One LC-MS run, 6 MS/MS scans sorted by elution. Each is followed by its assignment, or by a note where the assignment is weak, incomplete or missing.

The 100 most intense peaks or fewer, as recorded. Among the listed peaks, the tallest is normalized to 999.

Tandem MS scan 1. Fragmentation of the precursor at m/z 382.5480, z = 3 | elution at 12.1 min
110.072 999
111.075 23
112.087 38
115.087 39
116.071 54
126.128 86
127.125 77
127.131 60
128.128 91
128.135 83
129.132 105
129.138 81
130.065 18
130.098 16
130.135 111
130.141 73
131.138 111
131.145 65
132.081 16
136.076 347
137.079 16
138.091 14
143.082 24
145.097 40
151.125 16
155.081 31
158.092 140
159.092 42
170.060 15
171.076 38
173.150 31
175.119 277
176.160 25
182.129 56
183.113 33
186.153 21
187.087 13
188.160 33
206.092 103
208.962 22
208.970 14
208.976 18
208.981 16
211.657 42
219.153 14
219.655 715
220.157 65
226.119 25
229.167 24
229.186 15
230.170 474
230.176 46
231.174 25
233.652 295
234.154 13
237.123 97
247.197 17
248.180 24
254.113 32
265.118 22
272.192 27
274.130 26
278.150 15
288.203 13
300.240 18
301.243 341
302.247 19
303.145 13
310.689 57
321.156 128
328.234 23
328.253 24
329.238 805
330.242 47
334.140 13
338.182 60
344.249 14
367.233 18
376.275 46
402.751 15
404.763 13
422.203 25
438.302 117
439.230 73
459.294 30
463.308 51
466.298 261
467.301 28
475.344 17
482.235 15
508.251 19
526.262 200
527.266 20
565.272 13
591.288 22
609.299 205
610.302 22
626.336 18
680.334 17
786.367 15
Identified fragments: 175.12 -> y1+ +R; 338.18 -> y2+ +Y; 439.23 -> y3+ +T; 526.26 -> y4+ +S; 609.30 -> y5+ +T[Dehydrated]; 680.33 -> y6+ +A; 329.24 -> b1+ +[TMT6plex]-V; 466.30 -> b2+ +H; 233.65 -> b2++; 310.69 -> b4++ +AT[Dehydrated]; 158.09 -> y1-NH3+; 321.16 -> y2-NH3+; 422.20 -> y3-NH3+; 508.25 -> y4-H2O+; 591.29 -> y5-H2O+; 301.24 -> a1+; 438.30 -> a2+; 143.08 -> int(T[Dehydrated]S-CO); 155.08 -> int(AT[Dehydrated]); 171.08 -> int(T[Dehydrated]S); 237.12 -> int(TY-CO); 265.12 -> int(TY); 110.07 -> immonium H; 112.09 -> immonium R-NH3; 136.08 -> immonium Y; 230.17 -> intact tag; 126.13 -> reporter; 127.13 -> reporter; 127.13 -> reporter; 128.13 -> reporter; 128.14 -> reporter; 129.13 -> reporter; 129.14 -> reporter; 130.14 -> reporter; 130.14 -> reporter; 131.14 -> reporter; 131.15 -> reporter; 111.08 -> immonium H M+1; 137.08 -> immonium Y M+1; 231.17 -> intact tag M+1; 234.15 -> b2++ M+1; 302.25 -> a1+ M+1; 330.24 -> b1+ M+1; 467.30 -> b2+ M+1; 527.27 -> y4+ M+1; 610.30 -> y5+ M+1
Plausible peptides:
1. [TMT6plex]-VHAT[Dehydrated]STYR: 0.90
Cleavages seen: 7 of 7

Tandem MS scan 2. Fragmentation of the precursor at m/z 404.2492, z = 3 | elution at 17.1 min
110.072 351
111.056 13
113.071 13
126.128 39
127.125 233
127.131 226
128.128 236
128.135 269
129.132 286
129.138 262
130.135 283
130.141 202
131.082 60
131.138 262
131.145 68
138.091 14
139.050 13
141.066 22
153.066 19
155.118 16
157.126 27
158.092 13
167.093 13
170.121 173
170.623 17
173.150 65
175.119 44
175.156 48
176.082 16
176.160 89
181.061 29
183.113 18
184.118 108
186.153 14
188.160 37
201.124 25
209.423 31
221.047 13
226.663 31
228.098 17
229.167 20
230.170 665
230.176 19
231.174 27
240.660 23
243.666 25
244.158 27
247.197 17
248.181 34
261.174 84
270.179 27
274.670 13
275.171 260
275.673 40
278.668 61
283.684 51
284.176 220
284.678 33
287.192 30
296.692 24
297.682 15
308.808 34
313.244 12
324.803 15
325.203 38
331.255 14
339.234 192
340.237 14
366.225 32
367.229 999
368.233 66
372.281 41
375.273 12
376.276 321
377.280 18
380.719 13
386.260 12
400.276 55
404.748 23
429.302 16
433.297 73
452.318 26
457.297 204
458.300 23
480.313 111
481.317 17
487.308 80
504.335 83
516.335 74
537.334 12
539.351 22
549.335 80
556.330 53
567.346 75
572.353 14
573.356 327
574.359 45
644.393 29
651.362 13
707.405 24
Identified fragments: 376.28 -> y1+ +K[TMT6plex]; 504.34 -> y2+ +Q; 573.36 -> y3+ +S[Dehydrated]; 644.39 -> y4+ +A; 367.23 -> b1+ +[TMT6plex]-H; 184.12 -> b1++; 480.31 -> b2+ +L; 240.66 -> b2++; 567.35 -> b3+ +S; 284.18 -> b3++; 707.41 -> b5+ +AS[Dehydrated]; 487.31 -> y2-NH3+; 244.16 -> y2-NH3++; 556.33 -> y3-NH3+; 278.67 -> y3-NH3++; 549.34 -> b3-H2O+; 275.17 -> b3-H2O++; 339.23 -> a1+; 452.32 -> a2+; 539.35 -> a3+; 113.07 -> int(AS[Dehydrated]-CO); 141.07 -> int(AS[Dehydrated]); 183.11 -> int(LS-H2O); 201.12 -> int(LS); 228.10 -> int(SAS[Dehydrated]); 110.07 -> immonium H; 230.17 -> intact tag; 126.13 -> reporter; 127.13 -> reporter; 127.13 -> reporter; 128.13 -> reporter; 128.14 -> reporter; 129.13 -> reporter; 129.14 -> reporter; 130.14 -> reporter; 130.14 -> reporter; 131.14 -> reporter; 131.15 -> reporter; 231.17 -> intact tag M+1; 275.67 -> b3-H2O++ M+1; 284.68 -> b3++ M+1; 340.24 -> a1+ M+1; 368.23 -> b1+ M+1; 377.28 -> y1+ M+1; 481.32 -> b2+ M+1; 574.36 -> y3+ M+1
Plausible peptides:
1. [TMT6plex]-HLSAS[Dehydrated]QK[TMT6plex]: 0.90
Cleavages seen: 6 of 6

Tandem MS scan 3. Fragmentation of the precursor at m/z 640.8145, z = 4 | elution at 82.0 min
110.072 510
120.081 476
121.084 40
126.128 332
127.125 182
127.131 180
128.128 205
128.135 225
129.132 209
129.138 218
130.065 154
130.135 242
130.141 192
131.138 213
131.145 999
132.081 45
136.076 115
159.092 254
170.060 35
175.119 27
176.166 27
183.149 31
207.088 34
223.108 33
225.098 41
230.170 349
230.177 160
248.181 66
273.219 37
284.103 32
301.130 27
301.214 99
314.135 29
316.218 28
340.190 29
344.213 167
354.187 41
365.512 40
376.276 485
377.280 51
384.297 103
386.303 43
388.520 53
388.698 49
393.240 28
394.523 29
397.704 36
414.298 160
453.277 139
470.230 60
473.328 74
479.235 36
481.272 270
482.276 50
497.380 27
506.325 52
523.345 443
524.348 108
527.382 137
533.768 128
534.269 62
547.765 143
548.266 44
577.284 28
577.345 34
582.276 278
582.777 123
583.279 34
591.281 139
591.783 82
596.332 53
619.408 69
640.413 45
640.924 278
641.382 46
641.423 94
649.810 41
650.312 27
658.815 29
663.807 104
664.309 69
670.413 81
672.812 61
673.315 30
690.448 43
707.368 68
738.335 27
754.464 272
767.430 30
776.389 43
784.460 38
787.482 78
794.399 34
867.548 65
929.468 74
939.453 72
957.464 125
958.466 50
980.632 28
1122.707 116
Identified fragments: 376.28 -> y1+ +K[TMT6plex]; 523.35 -> y2+ +F; 670.41 -> y3+ +F; 784.46 -> y4+ +N; 344.21 -> b1+ +[TMT6plex]-N; 481.27 -> b2+ +H; 707.37 -> b4+ +PE; 354.19 -> b4++; 794.40 -> b5+ +S; 397.70 -> b5++; 957.46 -> b6+ +Y; 479.24 -> b6++; 547.77 -> b7++ +H; 365.51 -> b7+++; 591.28 -> b8++ +S; 394.52 -> b8+++; 672.81 -> b9++ +Y; 738.34 -> b10++ +M; 767.43 -> y4-NH3+; 776.39 -> b5-H2O+; 388.70 -> b5-H2O++; 939.45 -> b6-H2O+; 470.23 -> b6-H2O++; 582.28 -> b8-H2O++; 663.81 -> b9-H2O++; 316.22 -> a1+; 453.28 -> a2+; 929.47 -> a6+; 207.09 -> int(HS-H2O); 225.10 -> int(HS); 301.13 -> int(YH); 314.14 -> int(PES); 110.07 -> immonium H; 120.08 -> immonium F; 136.08 -> immonium Y; 159.09 -> immonium W; 230.17 -> intact tag; 126.13 -> reporter; 127.13 -> reporter; 127.13 -> reporter; 128.13 -> reporter; 128.14 -> reporter; 129.13 -> reporter; 129.14 -> reporter; 130.14 -> reporter; 130.14 -> reporter; 131.14 -> reporter; 131.15 -> reporter; 121.08 -> immonium F M+1; 377.28 -> y1+ M+1; 482.28 -> b2+ M+1; 524.35 -> y2+ M+1; 548.27 -> b7++ M+1; 582.78 -> b8-H2O++ M+1; 583.28 -> b8-H2O++ M+2; 591.78 -> b8++ M+1; 664.31 -> b9-H2O++ M+1; 673.32 -> b9++ M+1; 958.47 -> b6+ M+1
Plausible peptides:
1. [TMT6plex]-NHPESYHSYMWNNFFK[TMT6plex] picked at isotope +1: 0.99
Cleavages seen: 13 of 15

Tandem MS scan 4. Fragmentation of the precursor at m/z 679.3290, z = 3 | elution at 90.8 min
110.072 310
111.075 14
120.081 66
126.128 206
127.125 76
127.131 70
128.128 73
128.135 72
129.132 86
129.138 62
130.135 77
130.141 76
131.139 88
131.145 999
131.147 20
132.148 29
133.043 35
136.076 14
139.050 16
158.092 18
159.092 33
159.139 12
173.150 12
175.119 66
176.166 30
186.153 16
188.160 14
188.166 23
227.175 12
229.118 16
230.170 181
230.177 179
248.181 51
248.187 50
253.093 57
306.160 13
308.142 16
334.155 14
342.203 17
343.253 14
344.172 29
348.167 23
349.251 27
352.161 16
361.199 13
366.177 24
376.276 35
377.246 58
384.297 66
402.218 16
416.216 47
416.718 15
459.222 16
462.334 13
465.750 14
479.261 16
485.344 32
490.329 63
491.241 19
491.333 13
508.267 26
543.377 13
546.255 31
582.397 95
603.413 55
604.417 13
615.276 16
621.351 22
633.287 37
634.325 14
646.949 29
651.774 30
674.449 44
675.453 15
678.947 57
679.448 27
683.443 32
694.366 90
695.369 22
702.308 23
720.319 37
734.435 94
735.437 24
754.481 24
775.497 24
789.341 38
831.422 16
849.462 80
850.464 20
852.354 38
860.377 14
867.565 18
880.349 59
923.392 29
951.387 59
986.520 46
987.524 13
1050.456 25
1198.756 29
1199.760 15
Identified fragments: 175.12 -> y1+ +R; 361.20 -> y2+ +W; 508.27 -> y3+ +F; 621.35 -> y4+ +I; 734.44 -> y5+ +L; 849.46 -> y6+ +D; 986.52 -> y7+ +H; 546.26 -> b3+ +[TMT6plex]-SC[Carbamidomethyl]S[Dehydrated]; 633.29 -> b4+ +S; 720.32 -> b5+ +S; 880.35 -> b6+ +C[Carbamidomethyl]; 951.39 -> b7+ +A; 1050.46 -> b8+ +V; 651.77 -> b10++ +HD; 158.09 -> y1-NH3+; 344.17 -> y2-NH3+; 491.24 -> y3-NH3+; 459.22 -> b2-H2O+; 615.28 -> b4-H2O+; 702.31 -> b5-H2O+; 852.35 -> a6+; 923.39 -> a7+; 342.20 -> int(DLI); 352.16 -> int(VHD); 366.18 -> int(HDL); 479.26 -> int(HDLI); 110.07 -> immonium H; 120.08 -> immonium F; 133.04 -> immonium C(cam); 159.09 -> immonium W; 230.17 -> intact tag; 126.13 -> reporter; 127.13 -> reporter; 127.13 -> reporter; 128.13 -> reporter; 128.14 -> reporter; 129.13 -> reporter; 129.14 -> reporter; 130.14 -> reporter; 130.14 -> reporter; 131.14 -> reporter; 131.15 -> reporter; 131.15 -> reporter; 111.08 -> immonium H M+1; 132.15 -> reporter M+1; 735.44 -> y5+ M+1; 850.46 -> y6+ M+1; 987.52 -> y7+ M+1
Plausible peptides:
1. [TMT6plex]-SC[Carbamidomethyl]S[Dehydrated]SSC[Carbamidomethyl]AVHDLIFWR: 0.50
2. [TMT6plex]-S[Dehydrated]C[Carbamidomethyl]SSSC[Carbamidomethyl]AVHDLIFWR: 0.25
3. [TMT6plex]-SC[Carbamidomethyl]SS[Dehydrated]SC[Carbamidomethyl]AVHDLIFWR: 0.15

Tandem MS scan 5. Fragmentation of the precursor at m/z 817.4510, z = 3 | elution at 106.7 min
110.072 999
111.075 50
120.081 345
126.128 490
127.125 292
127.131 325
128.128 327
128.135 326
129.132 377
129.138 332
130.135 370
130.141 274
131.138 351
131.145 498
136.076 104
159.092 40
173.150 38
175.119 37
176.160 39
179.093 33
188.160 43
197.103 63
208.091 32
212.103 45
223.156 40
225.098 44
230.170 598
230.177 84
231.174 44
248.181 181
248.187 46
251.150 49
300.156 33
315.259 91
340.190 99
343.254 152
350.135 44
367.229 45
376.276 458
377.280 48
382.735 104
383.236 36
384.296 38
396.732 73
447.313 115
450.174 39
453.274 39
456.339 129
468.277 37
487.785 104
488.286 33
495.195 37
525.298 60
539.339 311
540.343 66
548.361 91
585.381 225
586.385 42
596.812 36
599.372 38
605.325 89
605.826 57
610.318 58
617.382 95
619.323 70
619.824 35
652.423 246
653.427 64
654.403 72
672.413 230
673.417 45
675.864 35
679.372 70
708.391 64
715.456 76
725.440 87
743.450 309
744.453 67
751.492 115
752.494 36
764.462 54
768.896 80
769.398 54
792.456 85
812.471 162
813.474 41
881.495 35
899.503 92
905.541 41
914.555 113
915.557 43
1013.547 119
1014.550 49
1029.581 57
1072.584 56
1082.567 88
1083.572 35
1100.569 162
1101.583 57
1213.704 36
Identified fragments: 376.28 -> y1+ +K[TMT6plex]; 539.34 -> y2+ +Y; 652.42 -> y3+ +L; 751.49 -> y4+ +V; 914.56 -> y5+ +Y; 1029.58 -> y6+ +D; 1213.70 -> y8+ +LA; 343.25 -> b1+ +[TMT6plex]-I; 456.34 -> b2+ +L; 585.38 -> b3+ +E; 672.41 -> b4+ +S; 743.45 -> b5+ +A; 812.47 -> b6+ +S[Dehydrated]; 899.50 -> b7+ +S; 1013.55 -> b8+ +N; 1100.57 -> b9+ +S; 619.32 -> b10++ +H; 675.86 -> b11++ +L; 768.90 -> b13++ +AD; 654.40 -> b4-H2O+; 725.44 -> b5-H2O+; 881.50 -> b7-H2O+; 1082.57 -> b9-H2O+; 610.32 -> b10-H2O++; 315.26 -> a1+; 715.46 -> a5+; 1072.58 -> a9+; 197.10 -> int(SH-CO); 223.16 -> int(HL-CO); 225.10 -> int(SH); 251.15 -> int(HL); 300.16 -> int(LAD); 350.14 -> int(ADY); 110.07 -> immonium H; 136.08 -> immonium Y; 230.17 -> intact tag; 126.13 -> reporter; 127.13 -> reporter; 127.13 -> reporter; 128.13 -> reporter; 128.14 -> reporter; 129.13 -> reporter; 129.14 -> reporter; 130.14 -> reporter; 130.14 -> reporter; 131.14 -> reporter; 131.15 -> reporter; 111.08 -> immonium H M+1; 231.17 -> intact tag M+1; 377.28 -> y1+ M+1; 540.34 -> y2+ M+1; 586.39 -> b3+ M+1; 619.82 -> b10++ M+1; 653.43 -> y3+ M+1; 673.42 -> b4+ M+1; 744.45 -> b5+ M+1; 752.49 -> y4+ M+1; 769.40 -> b13++ M+1; 813.47 -> b6+ M+1; 915.56 -> y5+ M+1; 1014.55 -> b8+ M+1; 1083.57 -> b9-H2O+ M+1
Plausible peptides:
1. [TMT6plex]-ILESAS[Dehydrated]SNSHLADYVLYK[TMT6plex]: 0.65
2. [TMT6plex]-ILESASS[Dehydrated]NSHLADYVLYK[TMT6plex]: 0.25

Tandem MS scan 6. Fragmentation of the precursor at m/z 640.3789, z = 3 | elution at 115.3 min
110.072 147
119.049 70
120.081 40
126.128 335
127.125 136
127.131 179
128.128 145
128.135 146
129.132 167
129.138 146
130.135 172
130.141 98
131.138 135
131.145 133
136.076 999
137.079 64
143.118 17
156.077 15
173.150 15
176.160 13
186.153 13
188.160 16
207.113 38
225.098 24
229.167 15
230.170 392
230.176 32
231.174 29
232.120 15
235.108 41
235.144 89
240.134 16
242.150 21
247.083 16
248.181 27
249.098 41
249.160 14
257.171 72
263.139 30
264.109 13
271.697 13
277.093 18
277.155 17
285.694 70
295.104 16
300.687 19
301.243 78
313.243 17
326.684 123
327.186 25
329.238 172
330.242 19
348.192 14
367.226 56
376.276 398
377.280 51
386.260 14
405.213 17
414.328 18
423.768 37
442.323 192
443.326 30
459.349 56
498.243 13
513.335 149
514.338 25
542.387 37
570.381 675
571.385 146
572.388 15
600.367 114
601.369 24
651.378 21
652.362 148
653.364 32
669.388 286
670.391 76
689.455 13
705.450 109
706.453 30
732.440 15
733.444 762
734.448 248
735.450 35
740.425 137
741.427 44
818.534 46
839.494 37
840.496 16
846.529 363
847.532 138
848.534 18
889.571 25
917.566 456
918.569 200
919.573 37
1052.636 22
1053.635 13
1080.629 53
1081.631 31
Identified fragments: none made
Plausible peptides: no confident match

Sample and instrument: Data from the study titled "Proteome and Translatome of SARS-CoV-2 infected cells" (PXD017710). The sample under study is from Homo sapiens. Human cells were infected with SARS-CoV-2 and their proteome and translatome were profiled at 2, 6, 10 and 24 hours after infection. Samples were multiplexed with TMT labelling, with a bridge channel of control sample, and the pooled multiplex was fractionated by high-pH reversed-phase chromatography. Digestion of the proteins employed trypsin. Recorded with HCD fragmentation (instrument: Q Exactive HF).